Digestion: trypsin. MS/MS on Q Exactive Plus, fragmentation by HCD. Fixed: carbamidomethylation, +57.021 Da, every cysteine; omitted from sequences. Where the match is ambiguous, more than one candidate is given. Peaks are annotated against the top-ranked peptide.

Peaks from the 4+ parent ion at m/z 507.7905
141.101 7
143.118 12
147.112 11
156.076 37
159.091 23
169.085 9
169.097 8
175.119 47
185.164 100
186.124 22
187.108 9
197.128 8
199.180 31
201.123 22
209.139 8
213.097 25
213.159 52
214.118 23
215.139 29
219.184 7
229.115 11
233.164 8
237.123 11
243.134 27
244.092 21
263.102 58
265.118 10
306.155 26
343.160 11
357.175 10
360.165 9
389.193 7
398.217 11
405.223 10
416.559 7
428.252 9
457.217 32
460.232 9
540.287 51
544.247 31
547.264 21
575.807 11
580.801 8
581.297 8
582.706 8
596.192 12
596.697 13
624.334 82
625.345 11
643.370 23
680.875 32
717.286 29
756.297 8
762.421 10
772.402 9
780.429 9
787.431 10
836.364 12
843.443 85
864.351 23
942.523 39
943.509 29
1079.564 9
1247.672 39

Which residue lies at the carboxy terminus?
R = arginine.

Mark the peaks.
y(1) +R = 175.119, y(5) = 643.370, y(6) +E = 772.402, y(7) +A = 843.443, y(8) +V = 942.523, y(9) +H = 1079.564, y(9) 2+ = 540.287, y(10) 2+ +A = 575.807, y(11) +P = 1247.672, y(11) 2+ = 624.334, y(11) 3+ = 416.559, y(12) 2+ +L = 680.875, y(14) 2+ +NV = 787.431, b(2) +VL = 213.159, a(2) = 185.164, int(PA-CO) = 141.101, int(PA) = 169.097, int(NV-CO) = 186.124, int(NV) = 214.118, int(LE-CO) = 215.139, int(LE) = 243.134, int(EN) = 244.092, int(PAH) = 306.155, int(ENV) = 343.160, int(LEN) = 357.175, int(HFL) = 398.217, int(PAHV) = 405.223

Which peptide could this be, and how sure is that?
VLLENVLPAHVAEHFLAR
Chance of being right: 99%

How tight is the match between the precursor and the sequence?
Calculated m/z 507.7902 implies an error of +0.6 ppm.

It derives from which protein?
Adenylate cyclase type 2 (Adcy2, Q80TL1), residues 853 to 870.